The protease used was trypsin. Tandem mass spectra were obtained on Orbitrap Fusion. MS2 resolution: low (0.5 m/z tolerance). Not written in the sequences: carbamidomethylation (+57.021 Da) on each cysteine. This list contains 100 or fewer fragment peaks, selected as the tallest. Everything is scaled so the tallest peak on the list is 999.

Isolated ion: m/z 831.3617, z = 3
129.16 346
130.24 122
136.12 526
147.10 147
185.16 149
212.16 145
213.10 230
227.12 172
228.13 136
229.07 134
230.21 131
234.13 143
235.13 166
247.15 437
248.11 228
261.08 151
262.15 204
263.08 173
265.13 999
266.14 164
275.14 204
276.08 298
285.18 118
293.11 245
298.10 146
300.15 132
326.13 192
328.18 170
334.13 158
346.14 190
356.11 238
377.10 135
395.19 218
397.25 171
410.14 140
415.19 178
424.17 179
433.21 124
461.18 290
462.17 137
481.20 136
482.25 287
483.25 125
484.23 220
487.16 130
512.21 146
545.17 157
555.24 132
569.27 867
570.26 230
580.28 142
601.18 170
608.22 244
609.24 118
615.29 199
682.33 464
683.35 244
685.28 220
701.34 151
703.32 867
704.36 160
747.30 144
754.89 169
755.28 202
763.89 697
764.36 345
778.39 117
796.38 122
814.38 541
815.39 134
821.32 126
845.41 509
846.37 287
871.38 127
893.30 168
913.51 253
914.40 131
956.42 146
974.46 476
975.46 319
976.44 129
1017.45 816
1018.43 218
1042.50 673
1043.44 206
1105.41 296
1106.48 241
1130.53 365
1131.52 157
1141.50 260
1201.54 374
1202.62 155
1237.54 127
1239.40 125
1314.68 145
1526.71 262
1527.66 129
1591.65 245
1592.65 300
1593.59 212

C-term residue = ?
K, lysine.

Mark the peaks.
129.16 -> y(1)-H2O, 136.12 -> imm. Y, 147.10 -> y(1), 248.11 -> y(2), 265.13 -> a(2), 285.18 -> y(5)²⁺, 293.11 -> b(2), 346.14 -> b(3)-H2O, 395.19 -> y(3), 461.18 -> b(4)-H2O, 482.25 -> y(4), 483.25 -> y(4) M+1, 569.27 -> y(5), 570.26 -> y(5) M+1, 608.22 -> b(5)-H2O, 609.24 -> b(5)-H2O M+1, 682.33 -> y(6), 685.28 -> b(11)-H2O²⁺, 755.28 -> b(6)-H2O, 796.38 -> y(13)²⁺, 845.41 -> y(7), 846.37 -> y(7) M+1, 956.42 -> y(8)-H2O, 974.46 -> y(8), 975.46 -> y(8) M+1, 1105.41 -> y(9), 1106.48 -> y(9) M+1, 1591.65 -> y(13), 1592.65 -> y(13) M+1

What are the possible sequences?
EYADFM[+15.9949]KPEEMMEYLSSFTK (98%)

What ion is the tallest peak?
m/z 265.13, ion a(2), the first 2 residues (EY), charge 1+, minus CO.

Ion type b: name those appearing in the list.
b2.

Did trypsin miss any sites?
No site was missed.

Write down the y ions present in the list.
y1, y2, y3, y4, y5, y6, y7, y8, y9 and y13.